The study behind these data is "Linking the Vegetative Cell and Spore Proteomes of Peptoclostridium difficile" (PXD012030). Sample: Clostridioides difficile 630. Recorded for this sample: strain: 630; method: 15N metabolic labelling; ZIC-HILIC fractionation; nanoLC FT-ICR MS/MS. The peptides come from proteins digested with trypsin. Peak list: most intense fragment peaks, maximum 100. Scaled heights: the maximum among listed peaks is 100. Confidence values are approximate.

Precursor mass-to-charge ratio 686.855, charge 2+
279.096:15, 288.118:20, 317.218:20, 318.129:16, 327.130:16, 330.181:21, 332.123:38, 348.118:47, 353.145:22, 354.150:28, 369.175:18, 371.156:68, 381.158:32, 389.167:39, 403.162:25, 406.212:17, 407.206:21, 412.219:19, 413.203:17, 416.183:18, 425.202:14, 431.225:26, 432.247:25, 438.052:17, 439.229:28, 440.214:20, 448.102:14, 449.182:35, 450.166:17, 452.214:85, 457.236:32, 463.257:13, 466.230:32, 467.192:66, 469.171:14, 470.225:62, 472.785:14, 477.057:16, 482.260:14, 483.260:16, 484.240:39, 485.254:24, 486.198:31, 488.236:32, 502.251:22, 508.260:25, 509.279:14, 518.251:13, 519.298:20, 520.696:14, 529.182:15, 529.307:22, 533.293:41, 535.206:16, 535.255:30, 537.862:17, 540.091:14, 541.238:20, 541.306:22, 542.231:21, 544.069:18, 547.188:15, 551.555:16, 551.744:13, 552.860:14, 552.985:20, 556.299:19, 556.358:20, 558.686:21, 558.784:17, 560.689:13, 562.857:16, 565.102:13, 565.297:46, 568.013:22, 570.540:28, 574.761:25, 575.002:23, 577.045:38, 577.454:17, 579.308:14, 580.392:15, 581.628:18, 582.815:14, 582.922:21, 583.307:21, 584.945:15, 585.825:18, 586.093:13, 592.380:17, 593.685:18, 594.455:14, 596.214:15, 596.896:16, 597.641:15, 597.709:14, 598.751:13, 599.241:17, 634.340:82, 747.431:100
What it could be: {"YDSFIITTDAVK": "high, 90%"}
Modified residues: none
Matched intensity: 14%
Bonds covered: 6 of 11
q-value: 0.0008
Fragment assignments: b_2 (279.096) | y_3 (317.218) | b_3-H2O (348.118) | y_4 (432.247) | y_5 (533.293) | y_6 (634.340) | y_7 (747.431)